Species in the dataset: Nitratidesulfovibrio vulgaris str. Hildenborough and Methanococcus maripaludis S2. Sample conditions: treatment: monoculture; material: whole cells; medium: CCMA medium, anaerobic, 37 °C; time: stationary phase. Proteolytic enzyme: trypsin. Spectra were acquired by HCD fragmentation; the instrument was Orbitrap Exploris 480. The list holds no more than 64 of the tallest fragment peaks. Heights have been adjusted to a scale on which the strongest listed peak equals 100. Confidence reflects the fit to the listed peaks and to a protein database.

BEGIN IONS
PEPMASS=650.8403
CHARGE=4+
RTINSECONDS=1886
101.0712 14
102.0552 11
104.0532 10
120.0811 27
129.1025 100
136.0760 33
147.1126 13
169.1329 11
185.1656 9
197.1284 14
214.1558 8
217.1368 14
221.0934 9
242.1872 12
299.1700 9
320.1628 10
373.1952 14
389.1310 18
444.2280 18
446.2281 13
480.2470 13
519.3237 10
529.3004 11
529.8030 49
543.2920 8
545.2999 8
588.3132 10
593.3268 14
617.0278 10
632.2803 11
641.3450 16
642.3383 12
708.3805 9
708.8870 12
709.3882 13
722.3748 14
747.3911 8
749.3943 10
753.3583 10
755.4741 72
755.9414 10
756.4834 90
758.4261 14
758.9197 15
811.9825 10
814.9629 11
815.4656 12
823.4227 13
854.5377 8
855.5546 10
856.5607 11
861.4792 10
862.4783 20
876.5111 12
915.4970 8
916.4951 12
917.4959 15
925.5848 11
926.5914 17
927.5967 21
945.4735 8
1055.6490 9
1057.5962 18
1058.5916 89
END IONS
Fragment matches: 147.1126 is y1 +K; 480.2470 is y4 +GFE; 593.3268 is y5 +I; 722.3748 is y6 +E; 823.4227 is y7 +T; 708.3805 is y19³⁺; 753.3583 is b6; 747.3911 is b13²⁺; 129.1025 is y1-H2O; 708.8870 is y13-NH3²⁺; 915.4970 is y17-H2O²⁺; 101.0712 is imm Q; 102.0552 is imm E; 120.0811 is imm F; 136.0760 is imm Y; 709.3882 is y13-NH3²⁺+i
Top candidate: YKDAFQVEEGKVVVNATEIGFEK (fairly high)
Molecular formula: C118H182N28O38 | Theoretical neutral mass: 2599.3170 Da | Precursor mass error: +5.8 ppm | Bond coverage: 8 of 22 | Source protein: Large ribosomal subunit protein uL15 (rpl15, Q6LXD1) | Position in protein: 85-107 | Taxon: Methanococcus maripaludis | Stretches of unproven order: Y1-A4, F5-Q6, V7-V13, V14-A16, G20-E22